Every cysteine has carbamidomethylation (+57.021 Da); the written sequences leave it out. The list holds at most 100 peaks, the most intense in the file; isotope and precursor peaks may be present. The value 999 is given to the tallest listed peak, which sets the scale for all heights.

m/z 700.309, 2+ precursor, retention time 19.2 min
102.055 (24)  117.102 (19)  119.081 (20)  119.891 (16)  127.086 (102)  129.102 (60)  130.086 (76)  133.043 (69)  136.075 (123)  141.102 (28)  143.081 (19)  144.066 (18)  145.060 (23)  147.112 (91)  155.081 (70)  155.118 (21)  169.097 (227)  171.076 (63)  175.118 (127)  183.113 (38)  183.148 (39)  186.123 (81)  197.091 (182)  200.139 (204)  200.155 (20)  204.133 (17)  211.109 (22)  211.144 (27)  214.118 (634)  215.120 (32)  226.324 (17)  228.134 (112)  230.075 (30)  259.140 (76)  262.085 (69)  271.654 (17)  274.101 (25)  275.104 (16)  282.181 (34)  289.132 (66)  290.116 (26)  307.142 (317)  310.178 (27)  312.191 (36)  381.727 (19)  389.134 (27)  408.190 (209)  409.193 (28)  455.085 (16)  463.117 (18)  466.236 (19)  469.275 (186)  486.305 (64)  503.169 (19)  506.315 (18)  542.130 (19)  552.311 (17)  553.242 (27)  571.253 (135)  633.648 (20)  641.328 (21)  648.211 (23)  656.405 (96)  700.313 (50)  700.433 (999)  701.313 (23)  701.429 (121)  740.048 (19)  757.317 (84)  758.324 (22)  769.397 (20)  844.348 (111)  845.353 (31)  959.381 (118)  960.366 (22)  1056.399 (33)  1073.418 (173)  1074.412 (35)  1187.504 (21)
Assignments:
y1 +K 147.112
y2 +C 307.142
y3 +T 408.190
y4 +Y 571.253
y6 +GE 757.317
y7 +S 844.348
y8 +D 959.381
y9 +N 1073.418
b2 +VN 214.118
y1-18 129.102
y1-17 130.086
y2-18 289.132
y2-17 290.116
y4-18 553.242
y9-17 1056.399
b2-17 197.091
b3-17 310.178
a2 186.123
p^2+ 700.313
internal-SG 145.060
internal-NI-28 200.139
internal-NI 228.134
internal-ND 230.075
internal-TC 262.085
internal-SGE 274.101
imm(E) 102.055
imm(C(cam)) 133.043
imm(Y) 136.075
b2 iso1 215.120
y3 iso1 409.193
y6 iso1 758.324
y7 iso1 845.353
y9 iso1 1074.412
Shortlist:
1. VNINDSGEYTCK [99%]
Backbone bonds with an ion: 9 of 11
Source protein: Titin (TTN, Q8WZ42)
Protein positions: 7068-7079
Neutral mass: 1398.603 Da
Residues the ladder does not order: V1-N2, G7-E8

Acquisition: organism=Homo sapiens. Conditions of this sample: material: normal palmar fascia explant tissue; clinical group: normal (carpal tunnel surgery control). Digestion protease: trypsin. Mass spectrometer used: Q Exactive.